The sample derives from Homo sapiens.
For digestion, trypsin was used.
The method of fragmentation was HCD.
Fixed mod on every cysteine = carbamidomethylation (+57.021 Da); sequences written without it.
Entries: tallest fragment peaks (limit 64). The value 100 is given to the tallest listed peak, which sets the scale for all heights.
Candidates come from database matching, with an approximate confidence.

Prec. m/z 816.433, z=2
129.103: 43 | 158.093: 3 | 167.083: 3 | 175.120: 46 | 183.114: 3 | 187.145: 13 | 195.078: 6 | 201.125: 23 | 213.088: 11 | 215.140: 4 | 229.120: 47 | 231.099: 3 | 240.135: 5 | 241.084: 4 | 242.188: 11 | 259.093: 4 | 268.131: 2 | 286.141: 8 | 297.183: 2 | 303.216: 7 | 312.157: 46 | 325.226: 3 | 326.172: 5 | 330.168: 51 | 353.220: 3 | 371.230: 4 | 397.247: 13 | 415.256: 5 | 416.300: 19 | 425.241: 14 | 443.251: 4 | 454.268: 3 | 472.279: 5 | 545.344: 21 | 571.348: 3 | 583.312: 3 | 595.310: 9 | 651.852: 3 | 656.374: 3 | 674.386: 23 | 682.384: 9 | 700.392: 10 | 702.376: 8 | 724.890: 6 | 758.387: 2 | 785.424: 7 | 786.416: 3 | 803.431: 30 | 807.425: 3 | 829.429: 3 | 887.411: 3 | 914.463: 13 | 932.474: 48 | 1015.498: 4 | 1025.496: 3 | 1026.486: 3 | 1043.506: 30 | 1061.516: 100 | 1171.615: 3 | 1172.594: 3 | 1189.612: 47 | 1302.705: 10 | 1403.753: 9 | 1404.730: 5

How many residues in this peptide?
13 residues in total.

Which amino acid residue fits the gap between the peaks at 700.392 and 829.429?
A gap of 129.037 fits glutamate (E), residue mass 129.043.

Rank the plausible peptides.
- VETLKEEEEELKR, confident, 99%

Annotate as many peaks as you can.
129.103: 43 ? | 158.093: 3 y1-17 | 167.083: 3 ? | 175.120: 46 y1 | 183.114: 3 ? | 187.145: 13 int. TL-28 | 195.078: 6 ? | 201.125: 23 a2 | 213.088: 11 int. ET-18 | 215.140: 4 int. TL | 229.120: 47 b2 | 231.099: 3 int. ET | 240.135: 5 ? | 241.084: 4 int. EE-18 | 242.188: 11 int. LK | 259.093: 4 int. EE | 268.131: 2 ? | 286.141: 8 ? | 297.183: 2 ? | 303.216: 7 y2 | 312.157: 46 b3-18 | 325.226: 3 ? | 326.172: 5 ? | 330.168: 51 b3 | 353.220: 3 int. LKE-18 | 371.230: 4 int. LKE | 397.247: 13 ? | 415.256: 5 a4 | 416.300: 19 y3 | 425.241: 14 b4-18 | 443.251: 4 b4 | 454.268: 3 ? | 472.279: 5 int. ETLK | 545.344: 21 y4 | 571.348: 3 b5 | 583.312: 3 ? | 595.310: 9 y9^2+ | 651.852: 3 y10^2+ | 656.374: 3 y5-18 | 674.386: 23 y5 | 682.384: 9 b6-18 | 700.392: 10 b6 | 702.376: 8 y11^2+ | 724.890: 6 ? | 758.387: 2 y12-17^2+ | 785.424: 7 y6-18 | 786.416: 3 ? | 803.431: 30 y6 | 807.425: 3 precursor-18^2+ | 829.429: 3 b7 | 887.411: 3 ? | 914.463: 13 y7-18 | 932.474: 48 y7 | 1015.498: 4 ? | 1025.496: 3 ? | 1026.486: 3 ? | 1043.506: 30 y8-18 | 1061.516: 100 y8 | 1171.615: 3 ? | 1172.594: 3 y9-17 | 1189.612: 47 y9 | 1302.705: 10 y10 | 1403.753: 9 y11 | 1404.730: 5 ?

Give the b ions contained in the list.
b2, b3, b4, b5, b6 and b7.

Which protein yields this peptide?
Bargin (BARGIN, Q6ZT62), residues 196 to 208; the same sequence is also encoded elsewhere (other genes: 1).

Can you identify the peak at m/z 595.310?
m/z 595.310 is due to y9^2+, that is, the last 9 residues (KEEEEELKR), charge 2+.